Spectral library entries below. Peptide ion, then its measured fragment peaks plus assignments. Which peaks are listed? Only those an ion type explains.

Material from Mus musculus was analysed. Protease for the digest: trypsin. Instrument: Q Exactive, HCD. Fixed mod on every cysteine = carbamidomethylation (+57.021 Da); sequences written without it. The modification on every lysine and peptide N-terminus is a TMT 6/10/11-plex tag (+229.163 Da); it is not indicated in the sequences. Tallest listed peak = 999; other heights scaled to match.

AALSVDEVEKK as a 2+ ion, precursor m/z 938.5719
230.170;999 "cleaved tag"
273.212;260 "a_1"
301.207;495 "b_1"
344.249;159 "a_2"
372.244;679 "b_2"
376.275;213 "y_1"
457.334;122 "a_3"
485.328;384 "b_3"
545.848;137 "y_5^2"
554.351;75 "b_4-H2O"
572.360;300 "b_4"
653.419;69 "b_5-H2O"
733.533;248 "y_2"
786.455;335 "b_6"
862.577;121 "y_3"
915.496;125 "b_7"
929.567;80 "prec-H2O^2"
930.067;100 "prec-H2O^2 13C"
961.644;104 "y_4"
1014.564;64 "b_8"
1090.688;188 "y_5"
1143.616;64 "b_9"
1205.715;132 "y_6"
1391.818;138 "y_8"
Confidence: very strong, 99%

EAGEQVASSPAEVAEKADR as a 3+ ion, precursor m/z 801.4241
101.071;80 "imm. Q"
169.097;114 "internal-PA"
175.119;742 "y_1"
230.170;519 "cleaved tag"
298.140;148 "internal-PAE"
331.218;183 "a_1"
359.213;409 "b_1"
359.724;200 "y_4^2"
361.183;83 "y_3"
430.250;287 "b_2"
487.272;246 "b_3"
509.299;156 "y_7^2"
588.321;105 "a_4"
616.314;570 "b_4"
657.865;252 "y_10^2"
658.365;258 "y_10^2 13C"
701.376;95 "y_11^2"
716.378;106 "a_5"
718.440;93 "y_4"
744.371;999 "b_5"
795.753;81 "prec-NH3^3"
843.436;311 "b_6"
914.478;275 "b_7"
918.520;151 "y_6"
983.500;88 "b_8-H2O"
1001.505;109 "b_8"
1017.589;115 "y_7"
1070.537;108 "b_9-H2O"
1114.571;115 "b_18^2"
1115.071;175 "b_18^2 13C"
1314.723;264 "y_10"
1488.788;101 "y_12"
1559.827;82 "y_13"
Confidence: very strong, 99%

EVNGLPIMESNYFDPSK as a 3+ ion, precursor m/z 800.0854
104.053;75 "imm. M"
120.081;89 "imm. F"
136.076;199 "imm. Y"
183.149;222 "internal-LP-CO"
202.082;54 "internal-SN"
211.144;189 "internal-LP"
230.170;265 "cleaved tag"
233.095;41 "internal-ME-CO"
261.090;122 "internal-ME"
280.684;78 "y_3^2"
330.112;38 "internal-MES-H2O"
331.218;41 "a_1"
342.185;62 "internal-PIM"
348.122;31 "internal-MES"
359.213;109 "b_1"
365.146;33 "internal-SNY"
376.276;328 "y_1"
445.297;46 "y_2-H2O"
458.281;62 "b_2"
463.308;180 "y_2"
471.228;67 "internal-PIME"
542.351;34 "y_3-H2O"
560.361;999 "y_3"
572.324;93 "b_3"
601.351;33 "a_4"
629.346;456 "b_4"
675.388;97 "y_4"
714.435;227 "a_5"
742.430;667 "b_5"
822.456;67 "y_5"
952.567;119 "b_7"
Confidence: very strong, 99%